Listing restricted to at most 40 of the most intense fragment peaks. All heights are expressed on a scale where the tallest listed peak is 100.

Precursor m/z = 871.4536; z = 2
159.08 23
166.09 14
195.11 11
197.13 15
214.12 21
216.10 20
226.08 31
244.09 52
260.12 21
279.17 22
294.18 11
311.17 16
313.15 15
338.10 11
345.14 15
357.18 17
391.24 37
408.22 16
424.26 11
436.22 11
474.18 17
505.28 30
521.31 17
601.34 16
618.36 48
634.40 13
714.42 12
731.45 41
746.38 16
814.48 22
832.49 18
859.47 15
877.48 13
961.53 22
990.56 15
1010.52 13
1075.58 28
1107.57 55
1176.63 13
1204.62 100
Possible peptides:
- TGTPPPVNLLTENELF (90%)
Molecular formula: C79H124N18O26 | Calculated monoisotopic mass: 1740.8934 Da | Explained intensity: 18% | Cleavages seen: 7 of 15 | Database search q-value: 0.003 | From protein: Short/branched chain specific acyl-CoA dehydrogenase, mitochondrial (acdh-1, H2KZG6) | Species: Caenorhabditis elegans
Peak identities: y1 at 166.09 | y2 at 279.17 | b2 at 159.08 | b3 at 260.12 | b4 at 357.18 | b9 at 877.48 | b10 at 990.56 | b5-H2O at 436.22 | b8-H2O at 746.38 | b9-H2O at 859.47

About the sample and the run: Sample origin: Caenorhabditis elegans. Peptides were generated by digestion with chymotrypsin.